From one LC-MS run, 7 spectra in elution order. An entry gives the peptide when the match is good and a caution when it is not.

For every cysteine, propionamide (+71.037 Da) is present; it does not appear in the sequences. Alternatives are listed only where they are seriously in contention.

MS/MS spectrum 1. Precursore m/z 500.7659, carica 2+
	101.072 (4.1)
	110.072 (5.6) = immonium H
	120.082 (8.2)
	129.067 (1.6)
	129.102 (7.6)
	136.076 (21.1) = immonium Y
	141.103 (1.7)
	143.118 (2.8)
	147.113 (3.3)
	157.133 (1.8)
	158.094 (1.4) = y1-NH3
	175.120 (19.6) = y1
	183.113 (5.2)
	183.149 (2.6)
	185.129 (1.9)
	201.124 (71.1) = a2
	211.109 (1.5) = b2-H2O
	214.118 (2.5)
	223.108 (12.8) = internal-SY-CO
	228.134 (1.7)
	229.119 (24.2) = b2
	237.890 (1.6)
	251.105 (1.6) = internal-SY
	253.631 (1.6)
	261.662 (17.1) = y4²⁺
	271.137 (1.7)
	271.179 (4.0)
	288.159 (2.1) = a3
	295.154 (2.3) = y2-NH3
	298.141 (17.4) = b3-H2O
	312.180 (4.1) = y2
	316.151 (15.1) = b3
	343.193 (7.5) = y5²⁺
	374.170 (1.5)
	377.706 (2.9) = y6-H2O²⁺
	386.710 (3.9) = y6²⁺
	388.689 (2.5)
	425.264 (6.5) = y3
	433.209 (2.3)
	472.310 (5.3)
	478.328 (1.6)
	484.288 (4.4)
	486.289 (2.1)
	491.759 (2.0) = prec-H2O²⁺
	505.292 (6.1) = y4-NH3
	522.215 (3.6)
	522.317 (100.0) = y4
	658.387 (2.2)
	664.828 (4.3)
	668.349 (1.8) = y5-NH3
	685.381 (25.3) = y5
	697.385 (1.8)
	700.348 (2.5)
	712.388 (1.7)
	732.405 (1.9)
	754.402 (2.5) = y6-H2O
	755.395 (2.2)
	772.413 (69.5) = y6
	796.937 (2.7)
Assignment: DLSYPLHR
Confidence in the match: confident, 99%

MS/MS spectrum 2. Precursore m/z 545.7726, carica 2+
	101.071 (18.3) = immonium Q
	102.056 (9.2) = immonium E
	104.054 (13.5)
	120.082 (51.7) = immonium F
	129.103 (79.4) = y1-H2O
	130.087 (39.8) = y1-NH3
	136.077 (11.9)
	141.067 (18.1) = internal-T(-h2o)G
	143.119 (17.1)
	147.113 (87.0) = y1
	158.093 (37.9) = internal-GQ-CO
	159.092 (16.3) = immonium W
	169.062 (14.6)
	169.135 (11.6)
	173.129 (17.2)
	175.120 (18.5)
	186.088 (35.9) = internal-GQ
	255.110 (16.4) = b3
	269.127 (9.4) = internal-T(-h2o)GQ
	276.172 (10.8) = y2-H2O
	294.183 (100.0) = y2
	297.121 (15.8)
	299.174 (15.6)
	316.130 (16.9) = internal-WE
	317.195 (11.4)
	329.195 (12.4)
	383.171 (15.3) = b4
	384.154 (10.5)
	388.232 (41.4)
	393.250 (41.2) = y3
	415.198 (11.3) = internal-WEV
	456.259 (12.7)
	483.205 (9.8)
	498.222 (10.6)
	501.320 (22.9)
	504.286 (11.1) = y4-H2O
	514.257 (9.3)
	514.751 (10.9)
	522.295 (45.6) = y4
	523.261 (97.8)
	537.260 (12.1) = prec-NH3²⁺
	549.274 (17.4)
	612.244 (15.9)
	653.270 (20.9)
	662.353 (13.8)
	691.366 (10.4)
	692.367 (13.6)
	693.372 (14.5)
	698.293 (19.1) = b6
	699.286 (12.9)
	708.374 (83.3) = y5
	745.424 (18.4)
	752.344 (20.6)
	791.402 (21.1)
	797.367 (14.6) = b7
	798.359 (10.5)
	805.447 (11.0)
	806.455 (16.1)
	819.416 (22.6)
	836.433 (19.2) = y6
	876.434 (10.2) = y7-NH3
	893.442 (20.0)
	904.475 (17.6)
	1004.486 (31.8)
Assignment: NT(-h2o)GQWEVFK
Confidence in the match: fairly confident, 90%

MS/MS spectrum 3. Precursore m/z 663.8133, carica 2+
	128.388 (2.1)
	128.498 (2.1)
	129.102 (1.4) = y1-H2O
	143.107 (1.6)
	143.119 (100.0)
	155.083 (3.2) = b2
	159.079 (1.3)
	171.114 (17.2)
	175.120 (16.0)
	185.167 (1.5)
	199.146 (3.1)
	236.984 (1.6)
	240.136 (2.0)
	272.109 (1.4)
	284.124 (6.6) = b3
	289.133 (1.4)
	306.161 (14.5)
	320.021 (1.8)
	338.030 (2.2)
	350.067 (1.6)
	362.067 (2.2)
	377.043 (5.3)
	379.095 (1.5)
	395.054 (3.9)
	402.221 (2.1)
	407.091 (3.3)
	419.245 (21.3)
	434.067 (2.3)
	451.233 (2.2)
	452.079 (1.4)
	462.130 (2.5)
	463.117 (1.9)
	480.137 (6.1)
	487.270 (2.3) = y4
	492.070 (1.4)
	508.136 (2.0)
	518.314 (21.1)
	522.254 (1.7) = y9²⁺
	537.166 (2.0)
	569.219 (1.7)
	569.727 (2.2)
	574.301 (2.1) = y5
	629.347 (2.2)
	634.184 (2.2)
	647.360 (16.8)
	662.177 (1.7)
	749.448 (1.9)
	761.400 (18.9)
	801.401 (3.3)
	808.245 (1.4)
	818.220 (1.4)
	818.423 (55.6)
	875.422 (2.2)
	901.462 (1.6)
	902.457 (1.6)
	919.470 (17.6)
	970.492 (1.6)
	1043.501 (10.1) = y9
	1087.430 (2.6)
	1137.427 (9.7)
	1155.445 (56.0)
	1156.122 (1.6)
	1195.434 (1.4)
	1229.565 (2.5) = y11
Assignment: PGEPAWDSPWGK
Confidence in the match: fairly confident, 85%
Next best: anything else [doubtful, 15%]

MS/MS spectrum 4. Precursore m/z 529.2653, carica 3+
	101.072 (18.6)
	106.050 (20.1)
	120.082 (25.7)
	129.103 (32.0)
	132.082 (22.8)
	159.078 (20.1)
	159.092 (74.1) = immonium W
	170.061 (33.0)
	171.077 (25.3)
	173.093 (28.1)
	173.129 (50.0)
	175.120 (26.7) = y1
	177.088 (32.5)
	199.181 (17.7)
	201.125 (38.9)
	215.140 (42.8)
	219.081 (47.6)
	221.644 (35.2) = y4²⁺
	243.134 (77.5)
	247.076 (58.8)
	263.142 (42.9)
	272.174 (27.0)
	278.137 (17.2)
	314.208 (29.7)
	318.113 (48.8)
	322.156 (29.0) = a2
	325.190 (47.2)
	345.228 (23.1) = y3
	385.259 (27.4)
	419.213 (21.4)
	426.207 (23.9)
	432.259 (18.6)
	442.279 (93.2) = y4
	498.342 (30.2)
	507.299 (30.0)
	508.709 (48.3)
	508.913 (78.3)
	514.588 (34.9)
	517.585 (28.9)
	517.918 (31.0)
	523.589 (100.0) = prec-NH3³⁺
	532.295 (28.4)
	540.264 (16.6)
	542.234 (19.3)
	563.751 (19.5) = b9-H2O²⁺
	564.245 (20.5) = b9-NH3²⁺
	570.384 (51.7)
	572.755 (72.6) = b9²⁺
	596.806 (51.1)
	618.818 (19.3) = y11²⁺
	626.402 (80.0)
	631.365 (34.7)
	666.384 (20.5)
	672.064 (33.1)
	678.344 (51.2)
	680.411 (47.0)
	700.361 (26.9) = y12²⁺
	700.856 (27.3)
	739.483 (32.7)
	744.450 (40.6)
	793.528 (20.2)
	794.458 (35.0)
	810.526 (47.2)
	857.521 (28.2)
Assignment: WYILDATDKPLGR with a calcium ion in place of two protons (+37.947 Da); the site is not settled
Confidence in the match: doubtful, 30%
Next best: anything else [leaning, 70%]

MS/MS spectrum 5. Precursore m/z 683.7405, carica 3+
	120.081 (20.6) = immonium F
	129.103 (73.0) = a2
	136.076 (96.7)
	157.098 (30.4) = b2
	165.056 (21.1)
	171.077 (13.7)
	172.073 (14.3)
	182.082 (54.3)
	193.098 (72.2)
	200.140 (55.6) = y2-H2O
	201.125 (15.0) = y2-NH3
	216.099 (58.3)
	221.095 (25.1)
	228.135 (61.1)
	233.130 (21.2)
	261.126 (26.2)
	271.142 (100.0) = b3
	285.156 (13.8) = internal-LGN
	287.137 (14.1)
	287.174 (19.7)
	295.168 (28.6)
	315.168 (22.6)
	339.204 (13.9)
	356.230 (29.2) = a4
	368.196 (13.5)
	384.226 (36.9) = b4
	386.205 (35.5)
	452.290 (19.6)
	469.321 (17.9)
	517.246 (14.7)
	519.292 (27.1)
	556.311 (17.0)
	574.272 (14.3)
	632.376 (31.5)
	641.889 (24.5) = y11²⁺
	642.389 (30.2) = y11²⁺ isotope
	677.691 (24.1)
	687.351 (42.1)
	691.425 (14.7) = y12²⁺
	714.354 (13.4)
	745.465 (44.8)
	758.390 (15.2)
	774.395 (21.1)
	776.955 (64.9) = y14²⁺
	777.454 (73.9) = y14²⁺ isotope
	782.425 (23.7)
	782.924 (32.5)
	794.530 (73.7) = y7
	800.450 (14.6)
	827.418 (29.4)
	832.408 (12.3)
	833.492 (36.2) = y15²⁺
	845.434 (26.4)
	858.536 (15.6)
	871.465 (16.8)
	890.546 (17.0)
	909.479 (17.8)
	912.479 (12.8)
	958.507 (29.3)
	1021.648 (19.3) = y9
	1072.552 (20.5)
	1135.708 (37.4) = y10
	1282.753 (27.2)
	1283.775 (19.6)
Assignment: GVNLLGNVFNNIPRPLLAK
Confidence in the match: confident, 99%

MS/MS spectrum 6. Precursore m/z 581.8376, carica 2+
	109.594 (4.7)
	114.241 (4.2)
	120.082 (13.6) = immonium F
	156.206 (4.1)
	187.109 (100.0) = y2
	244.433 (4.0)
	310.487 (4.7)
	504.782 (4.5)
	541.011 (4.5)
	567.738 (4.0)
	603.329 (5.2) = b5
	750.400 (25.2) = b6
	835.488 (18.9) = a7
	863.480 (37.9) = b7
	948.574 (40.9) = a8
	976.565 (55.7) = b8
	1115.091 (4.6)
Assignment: RFEGLFLLPA
Confidence in the match: fairly confident, 85%
Next best: anything else [doubtful, 15%]

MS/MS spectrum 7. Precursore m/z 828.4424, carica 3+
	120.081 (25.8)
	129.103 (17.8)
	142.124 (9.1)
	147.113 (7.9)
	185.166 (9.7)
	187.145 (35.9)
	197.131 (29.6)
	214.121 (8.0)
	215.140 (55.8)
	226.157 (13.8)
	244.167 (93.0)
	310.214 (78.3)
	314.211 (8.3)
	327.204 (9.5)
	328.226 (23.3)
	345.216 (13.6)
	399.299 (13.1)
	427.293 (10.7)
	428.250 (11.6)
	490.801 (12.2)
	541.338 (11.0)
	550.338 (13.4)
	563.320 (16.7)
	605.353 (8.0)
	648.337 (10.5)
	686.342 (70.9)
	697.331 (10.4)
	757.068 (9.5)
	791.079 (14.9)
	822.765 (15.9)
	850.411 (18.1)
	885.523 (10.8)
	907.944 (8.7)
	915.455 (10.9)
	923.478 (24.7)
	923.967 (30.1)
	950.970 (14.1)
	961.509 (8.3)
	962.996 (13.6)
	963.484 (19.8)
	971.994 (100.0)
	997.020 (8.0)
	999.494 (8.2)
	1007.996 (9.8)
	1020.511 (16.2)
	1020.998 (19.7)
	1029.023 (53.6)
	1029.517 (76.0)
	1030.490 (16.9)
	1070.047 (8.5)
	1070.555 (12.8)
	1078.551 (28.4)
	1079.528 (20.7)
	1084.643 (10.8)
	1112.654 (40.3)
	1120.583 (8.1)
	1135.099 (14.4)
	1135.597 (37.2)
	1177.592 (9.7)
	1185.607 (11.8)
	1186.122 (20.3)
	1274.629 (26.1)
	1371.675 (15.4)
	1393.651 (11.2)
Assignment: no reliable match

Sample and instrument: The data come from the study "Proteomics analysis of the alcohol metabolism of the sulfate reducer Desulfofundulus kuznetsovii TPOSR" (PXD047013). Sample origin: Desulfofundulus sp. TPOSR. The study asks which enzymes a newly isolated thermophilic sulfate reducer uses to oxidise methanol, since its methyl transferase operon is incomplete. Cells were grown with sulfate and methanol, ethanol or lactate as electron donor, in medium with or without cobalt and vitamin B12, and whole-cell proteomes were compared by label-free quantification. Sample details: strain: TPOSR (DSM 110707); genome: GCF_011393055.1; material: cells; treatment: lactate (20 mM) as electron donor; time: mid-exponential phase. Digestion was done with trypsin. Which instrument and fragmentation? Orbitrap Exploris 480 and HCD.